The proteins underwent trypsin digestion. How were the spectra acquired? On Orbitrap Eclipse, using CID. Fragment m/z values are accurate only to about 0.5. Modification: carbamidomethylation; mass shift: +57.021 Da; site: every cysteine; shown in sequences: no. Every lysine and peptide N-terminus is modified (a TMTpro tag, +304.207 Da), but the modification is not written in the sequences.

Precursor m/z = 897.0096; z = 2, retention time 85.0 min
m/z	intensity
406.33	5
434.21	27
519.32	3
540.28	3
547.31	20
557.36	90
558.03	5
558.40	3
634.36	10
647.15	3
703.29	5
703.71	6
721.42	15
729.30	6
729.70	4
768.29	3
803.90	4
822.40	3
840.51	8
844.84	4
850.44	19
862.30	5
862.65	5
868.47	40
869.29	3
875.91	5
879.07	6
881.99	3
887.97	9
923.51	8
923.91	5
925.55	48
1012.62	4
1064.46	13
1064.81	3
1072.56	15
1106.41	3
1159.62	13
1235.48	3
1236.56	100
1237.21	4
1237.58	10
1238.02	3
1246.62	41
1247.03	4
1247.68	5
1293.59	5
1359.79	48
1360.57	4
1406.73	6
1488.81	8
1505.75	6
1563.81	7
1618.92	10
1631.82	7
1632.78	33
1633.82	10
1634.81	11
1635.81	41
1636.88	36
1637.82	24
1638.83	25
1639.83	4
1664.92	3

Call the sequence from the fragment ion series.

Charge 2+ and m/z 897.0096 put the neutral mass of the precursor at 1792.005 Da.

We read the y series from the C-terminus, starting from water plus a proton (19.018):
y ion 557.36: +538.34 = a gap that this step does not resolve
y ion 729.30: +171.94 = possibly A + T, or D + G (order not shown)
y ion 925.55: +196.25 = possibly P + V (order not shown)
y ion 1072.56: +147.01 = F
y ion 1159.62: +87.06 = S
y ion 1246.62: +87.00 = S
y ion 1359.79: +113.17 = L/I
Step from the final y ion to the whole peptide (MH+): 433.22 = E with the terminal +304.21

The b ions, taken from the N-terminus, build up from a proton (1.007):
b1 434.21: +433.20 = E with the terminal +304.21
b2 547.31: +113.10 = L/I
b3 634.36: +87.05 = S
b4 721.42: +87.06 = S
b5 868.47: +147.05 = F
b7 1064.46: +195.99 = possibly P + V (order not shown)
b9 1236.56: +172.10 = possibly A + T, or D + G (order not shown)
b10 1293.59: +57.03 = G
b11 1406.73: +113.14 = L/I
b12 1505.75: +99.02 = V
b13 1618.92: +113.17 = L/I
The last b ion falls 156.08 short of MH+ minus water, which corresponds to R

The steps fix ELSSF<195.99><172.10>GLVLR, where a mass stands for residues that they leave open. L stands for leucine or isoleucine, which have the same mass.

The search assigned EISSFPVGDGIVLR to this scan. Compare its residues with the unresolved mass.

195.99: PV, 196.121 by calculation
172.10: GD, 172.048 by calculation
Peptide mass: 1792.006 Da (calculated).

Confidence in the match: high
Fragment ions:
  1236.56 b9
  557.36 y5
  925.55 y9
  1359.79 y13
  1246.62 y12
  868.47 b5
  434.21 b1
  547.31 b2
  850.44 b5-H2O
  721.42 b4
  1072.56 y10
  1159.62 y11
  1064.46 b7
  634.36 b3
  1618.92 b13
  887.97 precursor-H2O²⁺
  1488.81 b12-NH3
  840.51 a5
  729.30 y7
  1406.73 b11
  1505.75 b12
  1293.59 b10
  406.33 a1
  703.29 b4-H2O
  869.29 b5 M+1
  540.28 y5-NH3
  519.32 a2